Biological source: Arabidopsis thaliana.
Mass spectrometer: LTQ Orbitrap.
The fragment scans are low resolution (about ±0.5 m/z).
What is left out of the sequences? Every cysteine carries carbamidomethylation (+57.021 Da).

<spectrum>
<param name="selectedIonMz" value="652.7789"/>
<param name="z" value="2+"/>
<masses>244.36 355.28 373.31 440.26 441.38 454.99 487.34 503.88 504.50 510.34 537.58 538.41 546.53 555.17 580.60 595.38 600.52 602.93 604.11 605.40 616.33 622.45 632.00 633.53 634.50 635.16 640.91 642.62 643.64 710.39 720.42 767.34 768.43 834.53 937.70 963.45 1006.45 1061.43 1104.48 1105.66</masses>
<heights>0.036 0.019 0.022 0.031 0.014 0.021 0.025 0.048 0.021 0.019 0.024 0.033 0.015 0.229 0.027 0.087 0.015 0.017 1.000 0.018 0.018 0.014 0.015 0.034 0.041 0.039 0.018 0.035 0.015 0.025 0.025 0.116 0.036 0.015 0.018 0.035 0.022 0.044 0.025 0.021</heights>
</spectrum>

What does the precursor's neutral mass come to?
Mass (neutral) 1303.543 Da, computed as (m/z − 1.00728) × 2.

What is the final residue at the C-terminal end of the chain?
Lysine, K.

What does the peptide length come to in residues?
11 residues long.

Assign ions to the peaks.
y(2)+ = 244.36, y(3)+ = 373.31, y(4)+ = 487.34, y(6)+ = 767.34, y(9)+ = 1104.48, b(5)+ = 538.41, b(9)+ = 1061.43, y(9)-H3PO4+ = 1006.45, y(9)-H3PO4++ = 503.88, b(5)-H3PO4+ = 440.26, b(7)-H3PO4+ = 720.42, b(8)-H3PO4+ = 834.53, b(9)-H3PO4+ = 963.45, precursor-H3PO4++ = 604.11, y(6)+ M+1 = 768.43, y(9)+ M+1 = 1105.66

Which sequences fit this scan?
SLS(+79.97)GIS(+79.97)LNEPK (0.95) or S(+79.97)LSGIS(+79.97)LNEPK (0.05)
Localization is not certain.

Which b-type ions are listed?
b5 and b9.

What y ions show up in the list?
y2, y3, y4, y6 and y9.